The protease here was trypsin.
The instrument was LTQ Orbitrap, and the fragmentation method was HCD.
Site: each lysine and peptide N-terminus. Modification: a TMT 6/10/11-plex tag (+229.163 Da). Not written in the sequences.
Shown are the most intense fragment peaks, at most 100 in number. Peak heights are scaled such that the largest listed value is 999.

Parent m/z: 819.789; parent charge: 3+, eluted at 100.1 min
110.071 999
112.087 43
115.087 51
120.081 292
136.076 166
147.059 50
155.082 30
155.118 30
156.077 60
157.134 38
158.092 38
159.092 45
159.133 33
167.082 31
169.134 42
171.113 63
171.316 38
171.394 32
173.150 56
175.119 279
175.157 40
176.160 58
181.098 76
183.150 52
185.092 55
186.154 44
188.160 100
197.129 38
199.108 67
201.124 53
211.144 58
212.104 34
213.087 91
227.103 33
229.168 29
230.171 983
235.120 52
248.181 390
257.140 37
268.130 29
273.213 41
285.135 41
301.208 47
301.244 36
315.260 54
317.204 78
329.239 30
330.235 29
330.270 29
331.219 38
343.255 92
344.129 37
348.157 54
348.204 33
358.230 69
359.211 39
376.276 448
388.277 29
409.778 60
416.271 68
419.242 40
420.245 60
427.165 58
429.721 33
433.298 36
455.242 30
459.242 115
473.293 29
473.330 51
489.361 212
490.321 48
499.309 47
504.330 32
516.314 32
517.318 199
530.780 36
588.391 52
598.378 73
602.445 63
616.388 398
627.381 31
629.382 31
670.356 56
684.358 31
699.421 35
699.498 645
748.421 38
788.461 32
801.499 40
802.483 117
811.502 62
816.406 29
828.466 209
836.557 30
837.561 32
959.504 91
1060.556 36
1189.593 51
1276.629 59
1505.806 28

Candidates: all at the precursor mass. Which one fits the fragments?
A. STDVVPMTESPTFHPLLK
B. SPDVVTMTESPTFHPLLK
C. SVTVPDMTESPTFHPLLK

Answer: C

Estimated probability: 0.99
Labelled peaks: 376.276 [y_1], 489.361 [y_2], 602.445 [y_3], 699.498 [y_4], 836.557 [y_5], 317.204 [b_1], 416.271 [b_2], 517.318 [b_3], 616.388 [b_4], 828.466 [b_6], 959.504 [b_7], 1060.556 [b_8], 1189.593 [b_9], 1276.629 [b_10], 499.309 [b_3-H2O], 598.378 [b_4-H2O], 388.277 [a_2], 588.391 [a_4], 167.082 [internal-SP-H2O], 169.134 [internal-VP-CO], 171.113 [internal-PT-CO], 181.098 [internal-PT-H2O], 183.150 [internal-PL-CO], 185.092 [internal-SP], 197.129 [internal-VP], 199.108 [internal-PT], 201.124 [internal-VT], 211.144 [internal-PL], 213.087 [internal-PD], 235.120 [internal-HP], 257.140 [internal-FH-CO], 285.135 [internal-FH], 344.129 [internal-PDM], 348.204 [internal-HPL], 110.071 [immonium H], 120.081 [immonium F], 230.171 [tag ion], 837.561 [y_5 isotope]